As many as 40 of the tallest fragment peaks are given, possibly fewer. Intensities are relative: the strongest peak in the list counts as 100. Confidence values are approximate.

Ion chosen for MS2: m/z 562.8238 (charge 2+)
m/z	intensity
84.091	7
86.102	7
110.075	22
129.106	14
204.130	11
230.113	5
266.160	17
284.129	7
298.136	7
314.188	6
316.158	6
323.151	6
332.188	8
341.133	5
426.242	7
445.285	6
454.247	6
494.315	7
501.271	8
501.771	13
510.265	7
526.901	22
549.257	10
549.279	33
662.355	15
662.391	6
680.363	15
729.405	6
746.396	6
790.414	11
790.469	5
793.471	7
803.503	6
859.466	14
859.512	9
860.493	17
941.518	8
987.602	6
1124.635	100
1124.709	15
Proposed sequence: HKIDSVIQGK, 99%
Modified residues: none; Monoisotopic mass: 1123.6350 Da; Mass error: -1.7 ppm; Bond coverage: 6 of 9; Residues whose order the peaks leave open: D4-V6, G9-K10
Peak assignments:
| m/z | ion |
|---|---|
| 204.13 | y2 +GK |
| 332.19 | y3 +Q |
| 445.29 | y4 +I |
| 746.40 | y7 +DSV |
| 859.47 | y8 +I |
| 987.60 | y9 +K |
| 266.16 | b2 +HK |
| 680.36 | b6 |
| 793.47 | b7 +I |
| 662.36 | b6-18 |
| 1124.64 | precursor |

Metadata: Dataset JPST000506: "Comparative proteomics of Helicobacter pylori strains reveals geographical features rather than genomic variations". Experimental condition: organism: Helicobacter pylori. Enzymatic digestion was performed using trypsin.